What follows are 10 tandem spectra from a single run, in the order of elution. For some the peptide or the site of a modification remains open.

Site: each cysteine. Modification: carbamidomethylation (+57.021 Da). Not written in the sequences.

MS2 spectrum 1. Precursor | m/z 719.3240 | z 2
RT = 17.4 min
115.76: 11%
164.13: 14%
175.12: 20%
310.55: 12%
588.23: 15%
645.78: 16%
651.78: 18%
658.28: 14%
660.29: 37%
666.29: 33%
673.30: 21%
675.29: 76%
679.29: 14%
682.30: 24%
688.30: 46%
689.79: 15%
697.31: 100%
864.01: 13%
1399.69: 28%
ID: unassigned

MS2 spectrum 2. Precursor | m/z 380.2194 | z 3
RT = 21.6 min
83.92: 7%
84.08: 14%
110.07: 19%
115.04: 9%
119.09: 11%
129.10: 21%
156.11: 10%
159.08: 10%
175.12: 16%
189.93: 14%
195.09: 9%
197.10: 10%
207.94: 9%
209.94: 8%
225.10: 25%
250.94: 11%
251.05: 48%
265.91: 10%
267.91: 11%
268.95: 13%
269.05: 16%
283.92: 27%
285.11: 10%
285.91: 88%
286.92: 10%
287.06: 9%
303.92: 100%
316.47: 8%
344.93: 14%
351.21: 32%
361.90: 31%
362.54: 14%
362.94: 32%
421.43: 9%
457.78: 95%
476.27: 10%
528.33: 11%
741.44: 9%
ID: SHGVNVTIRR
Estimated probability: 40%
Annotated peaks: 175.12 y(1), 457.78 y(8) 2+, 351.21 y(9) 3+, 225.10 b(2), 528.33 y(4)-NH3, 741.44 y(6)-NH3, 197.10 a(2), 110.07 immonium H

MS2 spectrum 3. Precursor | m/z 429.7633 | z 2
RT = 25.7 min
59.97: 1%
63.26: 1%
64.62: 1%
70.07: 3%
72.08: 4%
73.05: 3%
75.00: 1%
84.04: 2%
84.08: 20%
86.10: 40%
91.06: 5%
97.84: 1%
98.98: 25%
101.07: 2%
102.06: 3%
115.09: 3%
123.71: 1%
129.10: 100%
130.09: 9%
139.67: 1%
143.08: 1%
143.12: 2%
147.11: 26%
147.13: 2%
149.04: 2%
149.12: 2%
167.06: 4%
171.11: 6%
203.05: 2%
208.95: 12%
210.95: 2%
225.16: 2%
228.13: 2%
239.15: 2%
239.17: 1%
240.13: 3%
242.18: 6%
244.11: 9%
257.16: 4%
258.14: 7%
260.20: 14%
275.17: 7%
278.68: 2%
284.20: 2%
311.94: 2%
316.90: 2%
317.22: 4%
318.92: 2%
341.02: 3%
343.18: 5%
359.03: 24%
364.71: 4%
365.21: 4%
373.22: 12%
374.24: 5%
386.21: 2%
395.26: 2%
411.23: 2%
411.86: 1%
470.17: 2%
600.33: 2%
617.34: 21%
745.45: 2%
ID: LKGWVQK
Estimated probability: 85%
Bonds covered: 5 of 6
From protein: Aspartate--tRNA(Asp/Asn) ligase (aspS, A0ABM5LZS3)
Position in protein: 22-28
Annotated peaks: 147.11 y(1), 275.17 y(2), 374.24 y(3), 617.34 y(5), 373.22 y(6) 2+, 242.18 b(2), 129.10 y(1)-H2O, 130.09 y(1)-NH3, 257.16 y(2)-H2O, 258.14 y(2)-NH3, 364.71 y(6)-NH3 2+, 225.16 b(2)-NH3, 343.18 int(GWV), 72.08 immonium V, 84.04 immonium Q-NH3, 84.08 immonium K-NH3, 86.10 immonium L/I, 101.07 immonium Q

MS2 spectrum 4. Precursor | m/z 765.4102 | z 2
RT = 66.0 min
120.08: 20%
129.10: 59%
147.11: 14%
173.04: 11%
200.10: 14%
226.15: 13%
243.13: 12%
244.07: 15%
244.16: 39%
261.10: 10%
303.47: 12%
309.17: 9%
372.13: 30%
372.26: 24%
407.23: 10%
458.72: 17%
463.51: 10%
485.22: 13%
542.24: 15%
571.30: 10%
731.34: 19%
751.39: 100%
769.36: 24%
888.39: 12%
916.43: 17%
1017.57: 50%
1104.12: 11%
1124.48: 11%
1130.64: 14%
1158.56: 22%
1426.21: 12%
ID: YVIDCLEHKKPK
Estimated probability: 75%
Annotated peaks: 147.11 y(1), 244.16 y(2), 372.26 y(3), 1158.56 b(9), 129.10 y(1)-H2O, 226.15 y(2)-H2O

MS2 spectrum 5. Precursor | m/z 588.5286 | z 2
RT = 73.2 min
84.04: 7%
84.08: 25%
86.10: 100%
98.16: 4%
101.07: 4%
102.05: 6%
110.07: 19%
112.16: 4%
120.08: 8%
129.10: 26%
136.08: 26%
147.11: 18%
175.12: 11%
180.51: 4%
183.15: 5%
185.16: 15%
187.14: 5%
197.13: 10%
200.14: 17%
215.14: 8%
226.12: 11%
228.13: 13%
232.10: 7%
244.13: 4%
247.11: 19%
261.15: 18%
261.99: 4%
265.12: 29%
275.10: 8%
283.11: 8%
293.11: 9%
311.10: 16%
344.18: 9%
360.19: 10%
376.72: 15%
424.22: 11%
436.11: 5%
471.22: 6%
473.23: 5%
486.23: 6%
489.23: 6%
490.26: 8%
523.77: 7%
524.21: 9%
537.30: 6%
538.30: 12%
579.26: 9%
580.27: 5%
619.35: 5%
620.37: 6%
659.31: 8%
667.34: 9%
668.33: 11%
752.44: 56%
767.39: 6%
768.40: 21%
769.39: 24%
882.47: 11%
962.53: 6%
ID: no confident match

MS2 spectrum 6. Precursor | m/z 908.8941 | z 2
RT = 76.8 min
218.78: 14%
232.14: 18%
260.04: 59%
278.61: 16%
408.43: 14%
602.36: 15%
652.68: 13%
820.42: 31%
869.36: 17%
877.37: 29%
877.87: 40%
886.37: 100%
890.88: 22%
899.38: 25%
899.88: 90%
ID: no reliable match

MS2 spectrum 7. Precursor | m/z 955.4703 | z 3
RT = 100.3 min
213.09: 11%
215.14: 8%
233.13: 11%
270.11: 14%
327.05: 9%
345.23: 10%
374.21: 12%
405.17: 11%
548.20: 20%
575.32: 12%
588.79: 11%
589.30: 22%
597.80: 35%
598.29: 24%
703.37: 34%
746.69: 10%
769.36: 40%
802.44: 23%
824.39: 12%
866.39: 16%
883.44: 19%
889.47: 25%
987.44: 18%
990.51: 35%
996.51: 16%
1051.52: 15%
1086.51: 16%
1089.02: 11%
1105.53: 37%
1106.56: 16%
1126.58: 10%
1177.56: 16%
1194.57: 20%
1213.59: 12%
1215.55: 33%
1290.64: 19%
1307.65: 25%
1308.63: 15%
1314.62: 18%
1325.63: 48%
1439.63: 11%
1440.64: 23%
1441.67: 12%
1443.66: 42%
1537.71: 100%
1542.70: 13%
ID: no peptide assigned

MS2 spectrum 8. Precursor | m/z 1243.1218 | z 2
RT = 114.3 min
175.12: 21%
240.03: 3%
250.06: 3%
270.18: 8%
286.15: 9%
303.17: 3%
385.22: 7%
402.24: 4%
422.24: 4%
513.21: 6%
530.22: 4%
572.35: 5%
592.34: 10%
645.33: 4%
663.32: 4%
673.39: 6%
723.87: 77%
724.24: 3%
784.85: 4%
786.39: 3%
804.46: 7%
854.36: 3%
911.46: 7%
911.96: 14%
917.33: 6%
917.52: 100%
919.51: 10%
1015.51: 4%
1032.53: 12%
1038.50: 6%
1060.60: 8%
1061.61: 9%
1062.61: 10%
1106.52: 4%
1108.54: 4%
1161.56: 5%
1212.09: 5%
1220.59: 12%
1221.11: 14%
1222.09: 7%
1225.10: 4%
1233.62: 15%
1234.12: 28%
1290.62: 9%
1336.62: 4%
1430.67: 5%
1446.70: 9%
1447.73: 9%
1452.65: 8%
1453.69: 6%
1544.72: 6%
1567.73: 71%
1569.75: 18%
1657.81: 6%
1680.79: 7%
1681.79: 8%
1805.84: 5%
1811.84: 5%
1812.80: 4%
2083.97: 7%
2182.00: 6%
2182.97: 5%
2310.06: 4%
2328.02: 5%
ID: GVIYTEFIDREEDIMTGIVQR selected as M+1
Estimated probability: 90%
Bonds covered: 12 of 20
Annotated peaks: 175.12 y(1), 303.17 y(2), 402.24 y(3), 572.35 y(5), 673.39 y(6), 804.46 y(7), 917.52 y(8), 1032.53 y(9), 1290.62 y(11), 1446.70 y(12), 723.87 y(12) 2+, 911.46 y(15) 2+, 270.18 b(3), 663.32 b(6), 1038.50 b(9), 1567.73 b(13), 1680.79 b(14), 1811.84 b(15), 286.15 y(2)-NH3, 385.22 y(3)-NH3, 1015.51 y(9)-NH3, 1544.72 y(13)-NH3, 1657.81 y(14)-NH3, 645.33 b(6)-H2O, 1233.62 p-H2O 2+, 1234.12 p-NH3 2+, 530.22 int(DREE), 911.96 y(15) 2+ 13C, 1681.79 b(14) 13C

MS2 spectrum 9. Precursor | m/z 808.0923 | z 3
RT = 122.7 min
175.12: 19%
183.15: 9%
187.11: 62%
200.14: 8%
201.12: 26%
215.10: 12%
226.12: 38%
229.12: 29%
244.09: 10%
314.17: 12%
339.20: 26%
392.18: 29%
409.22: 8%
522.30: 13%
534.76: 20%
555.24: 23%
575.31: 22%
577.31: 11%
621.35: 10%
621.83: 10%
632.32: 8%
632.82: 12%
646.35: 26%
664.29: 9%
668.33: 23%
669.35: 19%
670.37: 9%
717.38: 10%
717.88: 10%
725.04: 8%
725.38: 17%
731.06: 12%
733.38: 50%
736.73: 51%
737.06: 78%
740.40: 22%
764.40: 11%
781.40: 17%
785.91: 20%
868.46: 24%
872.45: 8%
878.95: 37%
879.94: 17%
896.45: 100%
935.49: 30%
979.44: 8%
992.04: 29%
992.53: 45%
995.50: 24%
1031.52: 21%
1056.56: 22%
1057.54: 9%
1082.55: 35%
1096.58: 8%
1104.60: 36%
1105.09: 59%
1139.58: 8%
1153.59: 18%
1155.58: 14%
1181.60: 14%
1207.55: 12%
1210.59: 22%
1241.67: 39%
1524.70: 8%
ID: no reliable match

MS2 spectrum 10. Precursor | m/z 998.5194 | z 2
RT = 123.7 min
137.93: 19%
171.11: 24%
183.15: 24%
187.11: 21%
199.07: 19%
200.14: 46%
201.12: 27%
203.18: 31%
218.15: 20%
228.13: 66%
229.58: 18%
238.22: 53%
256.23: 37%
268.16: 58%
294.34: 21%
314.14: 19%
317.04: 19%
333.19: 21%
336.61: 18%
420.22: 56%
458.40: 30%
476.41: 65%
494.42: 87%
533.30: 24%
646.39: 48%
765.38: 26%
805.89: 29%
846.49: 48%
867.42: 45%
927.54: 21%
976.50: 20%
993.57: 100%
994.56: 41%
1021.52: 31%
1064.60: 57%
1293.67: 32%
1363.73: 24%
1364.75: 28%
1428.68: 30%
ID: unassigned

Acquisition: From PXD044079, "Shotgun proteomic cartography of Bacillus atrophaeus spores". The origin of the sample is Bacillus atrophaeus ATCC 9372. Conditions of this sample: strain: ATCC 9372; material: spores; extract: SDS-PAGE single band, trypsin digest. Proteolysis was carried out with trypsin. Analysis was carried out on Q Exactive HF.